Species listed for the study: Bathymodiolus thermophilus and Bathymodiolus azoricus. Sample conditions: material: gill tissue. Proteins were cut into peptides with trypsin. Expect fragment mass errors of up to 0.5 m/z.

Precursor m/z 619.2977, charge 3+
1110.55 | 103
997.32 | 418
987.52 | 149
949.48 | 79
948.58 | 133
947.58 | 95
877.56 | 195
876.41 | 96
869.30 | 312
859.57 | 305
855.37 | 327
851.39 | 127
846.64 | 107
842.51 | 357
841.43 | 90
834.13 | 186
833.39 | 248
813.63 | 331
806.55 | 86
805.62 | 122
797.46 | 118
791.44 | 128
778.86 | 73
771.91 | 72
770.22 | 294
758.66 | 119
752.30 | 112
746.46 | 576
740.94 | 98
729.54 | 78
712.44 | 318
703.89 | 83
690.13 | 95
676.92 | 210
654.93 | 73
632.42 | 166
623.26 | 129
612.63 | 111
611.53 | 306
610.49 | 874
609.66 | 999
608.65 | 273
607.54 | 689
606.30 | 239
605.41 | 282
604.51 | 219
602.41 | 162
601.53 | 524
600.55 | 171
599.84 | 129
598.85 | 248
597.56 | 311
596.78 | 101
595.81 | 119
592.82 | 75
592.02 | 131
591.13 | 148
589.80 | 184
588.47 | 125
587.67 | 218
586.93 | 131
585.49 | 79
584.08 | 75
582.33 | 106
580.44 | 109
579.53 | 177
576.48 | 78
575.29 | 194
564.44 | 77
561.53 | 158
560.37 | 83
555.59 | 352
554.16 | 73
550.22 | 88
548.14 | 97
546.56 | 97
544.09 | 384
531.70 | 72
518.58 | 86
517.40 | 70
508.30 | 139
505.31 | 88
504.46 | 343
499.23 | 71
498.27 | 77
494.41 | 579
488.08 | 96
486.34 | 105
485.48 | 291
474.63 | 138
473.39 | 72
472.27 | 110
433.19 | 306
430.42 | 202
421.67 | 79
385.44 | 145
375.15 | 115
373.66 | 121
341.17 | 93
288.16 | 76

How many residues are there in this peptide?
Number of residues: 18.

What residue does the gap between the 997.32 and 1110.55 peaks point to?
Taking the difference yields 113.23, in agreement with leucine or isoleucine (L/I), residue mass 113.08.

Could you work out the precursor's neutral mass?
1854.871 Da. Working: subtract the proton mass 1.00728 from the m/z, then multiply by 3.

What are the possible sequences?
ATDDGYFVQINQAGTGAK
ID confidence: 99%
Other possibilities: n/a

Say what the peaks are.
288.16 b3, 430.42 y9 2+, 433.19 y5, 494.41 y10 2+, 504.46 y6, 505.31 y6 isotope, 544.09 y11 2+, 555.59 b10 2+, 623.26 b6, 632.42 y7, 676.92 b12 2+, 712.44 b13 2+, 740.94 b14 2+, 746.46 y8, 752.30 b7-H2O, 770.22 b7, 791.44 b15 2+, 842.51 y16 2+, 851.39 b8-H2O, 855.37 b17 2+, 859.57 y9, 869.30 b8, 987.52 y10, 997.32 b9, 1110.55 b10

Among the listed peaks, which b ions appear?
b3, b6, b7, b8, b9, b10, b12, b13, b14, b15 and b17.